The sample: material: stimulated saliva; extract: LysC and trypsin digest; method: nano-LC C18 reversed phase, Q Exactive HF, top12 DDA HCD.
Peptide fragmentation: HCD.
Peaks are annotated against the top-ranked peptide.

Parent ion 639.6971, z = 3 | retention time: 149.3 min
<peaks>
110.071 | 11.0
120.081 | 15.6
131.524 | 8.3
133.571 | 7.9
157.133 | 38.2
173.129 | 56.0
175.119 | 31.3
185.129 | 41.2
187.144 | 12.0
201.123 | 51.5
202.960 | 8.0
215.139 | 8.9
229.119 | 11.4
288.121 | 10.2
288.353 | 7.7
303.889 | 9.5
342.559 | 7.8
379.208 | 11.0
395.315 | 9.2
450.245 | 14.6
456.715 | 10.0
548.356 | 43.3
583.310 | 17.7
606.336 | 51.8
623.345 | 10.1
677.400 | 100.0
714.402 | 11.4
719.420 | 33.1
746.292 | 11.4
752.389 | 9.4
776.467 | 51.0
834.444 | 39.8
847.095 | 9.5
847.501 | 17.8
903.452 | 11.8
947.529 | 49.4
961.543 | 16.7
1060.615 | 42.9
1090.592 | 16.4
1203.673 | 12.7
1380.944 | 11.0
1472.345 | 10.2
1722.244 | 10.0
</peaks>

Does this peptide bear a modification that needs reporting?
Negative.

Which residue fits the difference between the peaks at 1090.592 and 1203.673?
Here the gap is 113.081, a match for leucine or isoleucine (L/I) with its residue mass of 113.084.

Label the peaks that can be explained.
{"120.081": "imm F", "173.129": "a2", "175.119": "y1", "201.123": "b2", "229.119": "int VE", "288.121": "int GTE", "548.356": "y4", "583.310": "b6-H2O", "677.400": "y5", "714.402": "b7", "776.467": "y6", "847.501": "y7", "961.543": "y8", "1090.592": "y9", "1203.673": "y10"}

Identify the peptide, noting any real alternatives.
SLLGTEIIENAVEFILR
Confidence: 0.99

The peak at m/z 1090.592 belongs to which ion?
m/z 1090.592 is due to y9, that is, the last 9 residues (ENAVEFILR), charge 1+.

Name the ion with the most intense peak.
The signal at m/z 677.400 corresponds to y5, namely the last 5 residues (EFILR), charge 1+.

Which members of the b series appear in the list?
b2 and b7.

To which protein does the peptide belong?
Uncharacterized protein C5orf46 (C5orf46, Q6UWT4), residues 50 to 66.